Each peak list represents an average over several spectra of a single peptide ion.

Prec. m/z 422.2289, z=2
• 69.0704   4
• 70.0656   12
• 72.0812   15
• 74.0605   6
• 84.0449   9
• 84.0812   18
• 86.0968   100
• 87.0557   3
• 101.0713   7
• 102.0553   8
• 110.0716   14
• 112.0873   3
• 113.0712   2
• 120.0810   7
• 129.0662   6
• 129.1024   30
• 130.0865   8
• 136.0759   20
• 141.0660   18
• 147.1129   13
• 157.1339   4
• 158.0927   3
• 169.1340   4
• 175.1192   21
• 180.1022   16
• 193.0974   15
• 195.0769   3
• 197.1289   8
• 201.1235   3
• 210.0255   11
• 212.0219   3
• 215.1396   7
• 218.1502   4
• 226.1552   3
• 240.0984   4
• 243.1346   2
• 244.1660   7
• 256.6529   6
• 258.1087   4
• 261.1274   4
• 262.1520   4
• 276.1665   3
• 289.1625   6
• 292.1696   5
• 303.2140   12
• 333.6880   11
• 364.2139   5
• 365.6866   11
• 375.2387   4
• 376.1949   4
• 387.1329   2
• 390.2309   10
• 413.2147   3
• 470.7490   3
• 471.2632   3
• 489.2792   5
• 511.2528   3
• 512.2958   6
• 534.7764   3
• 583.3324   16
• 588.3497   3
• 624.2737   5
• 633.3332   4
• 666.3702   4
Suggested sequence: IM(+15.99)AHLSR
Confidence in the match: 99%
Molecular formula: C35H62N12O10S | Theoretical neutral mass: 842.4433 Da | Protein match: DNA polymerase I (polA, P00582) | Location: 713-719 | Protein's organism: Escherichia coli
Marked peaks:
• 69.0704   4 (none)
• 70.0656   12 (none)
• 72.0812   15 (none)
• 74.0605   6 (none)
• 84.0449   9 (none)
• 84.0812   18 (none)
• 86.0968   100 (immonium L/I)
• 87.0557   3 (none)
• 101.0713   7 (none)
• 102.0553   8 (none)
• 110.0716   14 (immonium H)
• 112.0873   3 (immonium R-NH3)
• 113.0712   2 (none)
• 120.0810   7 (none)
• 129.0662   6 (none)
• 129.1024   30 (none)
• 130.0865   8 (none)
• 136.0759   20 (none)
• 141.0660   18 (none)
• 147.1129   13 (none)
• 157.1339   4 (none)
• 158.0927   3 (y1-NH3)
• 169.1340   4 (none)
• 175.1192   21 (y1)
• 180.1022   16 (none)
• 193.0974   15 (none)
• 195.0769   3 (none)
• 197.1289   8 (b2-CH4SO)
• 201.1235   3 (none)
• 210.0255   11 (none)
• 212.0219   3 (none)
• 215.1396   7 (none)
• 218.1502   4 (none)
• 226.1552   3 (none)
• 240.0984   4 (none)
• 243.1346   2 (none)
• 244.1660   7 (none)
• 256.6529   6 (y4 2+)
• 258.1087   4 (none)
• 261.1274   4 (b2)
• 262.1520   4 (y2)
• 276.1665   3 (none)
• 289.1625   6 (none)
• 292.1696   5 (y5 2+)
• 303.2140   12 (none)
• 333.6880   11 (y6-CH4SO 2+)
• 364.2139   5 (none)
• 365.6866   11 (y6 2+)
• 375.2387   4 (y3)
• 376.1949   4 (none)
• 387.1329   2 (none)
• 390.2309   10 (precursor-CH4SO 2+)
• 413.2147   3 (none)
• 470.7490   3 (none)
• 471.2632   3 (none)
• 489.2792   5 (none)
• 511.2528   3 (none)
• 512.2958   6 (y4)
• 534.7764   3 (none)
• 583.3324   16 (y5)
• 588.3497   3 (none)
• 624.2737   5 (none)
• 633.3332   4 (none)
• 666.3702   4 (y6-CH4SO)

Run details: Origin (species): Escherichia coli. Fragmentation technique: HCD.